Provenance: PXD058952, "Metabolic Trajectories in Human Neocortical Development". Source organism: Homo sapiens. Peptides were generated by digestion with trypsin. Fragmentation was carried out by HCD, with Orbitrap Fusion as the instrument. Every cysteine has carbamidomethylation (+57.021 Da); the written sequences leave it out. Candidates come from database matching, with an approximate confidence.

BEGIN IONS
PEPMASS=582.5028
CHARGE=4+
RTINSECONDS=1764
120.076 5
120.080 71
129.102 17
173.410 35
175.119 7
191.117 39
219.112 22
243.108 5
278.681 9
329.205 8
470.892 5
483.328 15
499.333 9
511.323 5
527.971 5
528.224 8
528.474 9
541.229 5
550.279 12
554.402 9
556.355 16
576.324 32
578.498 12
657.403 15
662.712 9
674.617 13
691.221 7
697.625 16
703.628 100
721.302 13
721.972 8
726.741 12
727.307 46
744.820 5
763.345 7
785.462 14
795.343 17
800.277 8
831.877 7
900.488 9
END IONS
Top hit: FASDDEHDEHDEN(+0.98)GATGPVKR, 98%
Calculated monoisotopic mass: 2325.9734 Da
From protein: Lupus La protein (SSB, P05455)
Position in protein: 364-384
Organism: Homo sapiens
Order taken from the database: D4-E6, E9-E12, P18-K20
Fragment assignments: 703.628 is y19^3+; 120.080 is imm. F; 727.307 is y20^3+; 191.117 is a2; 219.112 is b2; 556.355 is y5; 657.403 is y6; 785.462 is y8; 674.617 is y18^3+; 278.681 is y5^2+; 900.488 is y9; 528.474 is y19^4+ M+2; 499.333 is y4; 528.224 is y19^4+ M+1; 800.277 is b14^2+; 329.205 is y6^2+; 831.877 is y15^2+; 175.119 is y1; 763.345 is y14^2+; 527.971 is y19^4+; 470.892 is y13^3+